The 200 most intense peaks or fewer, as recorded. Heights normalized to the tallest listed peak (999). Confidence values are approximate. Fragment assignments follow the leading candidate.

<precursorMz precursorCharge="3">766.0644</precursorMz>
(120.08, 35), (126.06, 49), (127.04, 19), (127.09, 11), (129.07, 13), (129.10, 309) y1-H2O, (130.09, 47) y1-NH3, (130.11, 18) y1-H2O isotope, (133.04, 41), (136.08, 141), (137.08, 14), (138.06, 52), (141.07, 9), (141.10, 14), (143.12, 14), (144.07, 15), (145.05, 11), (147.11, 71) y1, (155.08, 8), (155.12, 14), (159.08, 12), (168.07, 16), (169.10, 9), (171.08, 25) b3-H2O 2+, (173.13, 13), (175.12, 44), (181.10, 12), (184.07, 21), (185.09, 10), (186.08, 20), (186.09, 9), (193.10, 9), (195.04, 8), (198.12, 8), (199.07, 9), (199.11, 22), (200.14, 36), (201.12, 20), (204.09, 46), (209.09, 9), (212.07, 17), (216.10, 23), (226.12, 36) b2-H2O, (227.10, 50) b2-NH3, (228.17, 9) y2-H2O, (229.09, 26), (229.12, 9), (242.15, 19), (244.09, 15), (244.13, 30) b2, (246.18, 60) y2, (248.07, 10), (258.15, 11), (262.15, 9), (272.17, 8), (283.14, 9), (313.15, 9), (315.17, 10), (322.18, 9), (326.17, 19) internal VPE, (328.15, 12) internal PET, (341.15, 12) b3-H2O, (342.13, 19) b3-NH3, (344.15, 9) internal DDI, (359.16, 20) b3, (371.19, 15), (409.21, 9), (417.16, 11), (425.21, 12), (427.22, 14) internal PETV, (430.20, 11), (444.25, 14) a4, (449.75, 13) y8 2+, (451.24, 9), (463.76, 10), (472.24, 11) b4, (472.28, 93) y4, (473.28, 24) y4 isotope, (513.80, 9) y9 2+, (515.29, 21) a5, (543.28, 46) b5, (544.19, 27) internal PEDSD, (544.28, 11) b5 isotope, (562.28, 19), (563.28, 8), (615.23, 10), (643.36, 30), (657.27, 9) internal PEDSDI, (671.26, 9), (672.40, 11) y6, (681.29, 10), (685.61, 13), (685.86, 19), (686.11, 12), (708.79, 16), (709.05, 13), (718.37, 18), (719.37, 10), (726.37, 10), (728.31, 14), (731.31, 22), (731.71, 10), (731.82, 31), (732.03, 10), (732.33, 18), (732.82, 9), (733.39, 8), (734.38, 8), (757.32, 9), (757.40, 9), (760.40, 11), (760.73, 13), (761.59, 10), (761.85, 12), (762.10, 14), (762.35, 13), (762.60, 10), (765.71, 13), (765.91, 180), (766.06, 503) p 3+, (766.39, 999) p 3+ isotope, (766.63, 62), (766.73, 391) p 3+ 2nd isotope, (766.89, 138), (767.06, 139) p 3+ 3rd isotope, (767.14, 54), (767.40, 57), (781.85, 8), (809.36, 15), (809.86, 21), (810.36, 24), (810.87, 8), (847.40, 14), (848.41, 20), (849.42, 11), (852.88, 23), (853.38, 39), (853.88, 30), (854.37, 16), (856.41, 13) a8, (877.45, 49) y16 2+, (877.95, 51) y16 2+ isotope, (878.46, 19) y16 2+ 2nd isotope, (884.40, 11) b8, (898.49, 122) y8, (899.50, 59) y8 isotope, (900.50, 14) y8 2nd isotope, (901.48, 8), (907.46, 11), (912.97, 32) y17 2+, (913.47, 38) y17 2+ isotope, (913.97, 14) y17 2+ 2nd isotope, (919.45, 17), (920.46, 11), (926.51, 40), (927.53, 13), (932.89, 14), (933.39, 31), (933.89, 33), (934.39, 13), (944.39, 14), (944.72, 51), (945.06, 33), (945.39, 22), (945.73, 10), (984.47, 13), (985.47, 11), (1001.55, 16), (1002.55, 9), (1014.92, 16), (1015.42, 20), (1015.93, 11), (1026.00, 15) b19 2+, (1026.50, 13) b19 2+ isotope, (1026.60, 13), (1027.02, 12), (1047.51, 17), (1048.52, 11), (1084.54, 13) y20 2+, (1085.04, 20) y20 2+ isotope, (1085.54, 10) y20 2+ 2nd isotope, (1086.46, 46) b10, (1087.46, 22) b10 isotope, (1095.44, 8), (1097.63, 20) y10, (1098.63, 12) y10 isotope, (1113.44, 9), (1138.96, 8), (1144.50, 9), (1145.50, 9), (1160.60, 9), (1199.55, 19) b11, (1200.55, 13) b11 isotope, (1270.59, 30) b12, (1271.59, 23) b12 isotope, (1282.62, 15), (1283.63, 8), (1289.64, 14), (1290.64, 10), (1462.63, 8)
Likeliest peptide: KDDIAPEDSDIAKPETVPEVK
ID confidence: very high, 99%
Modifications: none
Formula: C99H162N24O38
Theoretical neutral mass: 2295.1482 Da
Error: +10.1 ppm
Share of listed intensity explained: 57%
Backbone bonds with an ion: 14 of 20
Protein match: Uncharacterized protein (778506, A0A8R2GCP9)
Location: 94-114
Protein's organism: Bombyx mori
Precursor neutral mass: 2295.171 Da
Likely also present: NNPQGC[Carbamidomethyl]LSC[Carbamidomethyl]YC[Carbamidomethyl]SGVTSEC[Carbamidomethyl]HEGVHYSR (4+), giving y1 175.12, b2 229.09, y2 262.15, y3 425.21, y4 562.28, b6 671.26, y6 718.37, y7 847.40, y8 984.47, y9 1144.50

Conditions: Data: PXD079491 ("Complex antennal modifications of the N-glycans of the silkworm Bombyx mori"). The sample material stems from Bombyx mori. The study characterises the N-glycome and N-glycoproteome of the silkworm Bombyx mori larvae and pupae, including virus-susceptible and virus-resistant strains, and finds glucuronylated and phosphorylcholine-modified glycans. The deposited run is a HILIC-enriched tryptic glycopeptide sample used to identify which proteins carry these glycans. Conditions of this sample: extract: HILIC glycopeptide enrichment, trypsin in-solution digest. Proteolytic enzyme: trypsin. Tandem mass spectra were obtained on Q Exactive HF by means of HCD fragmentation.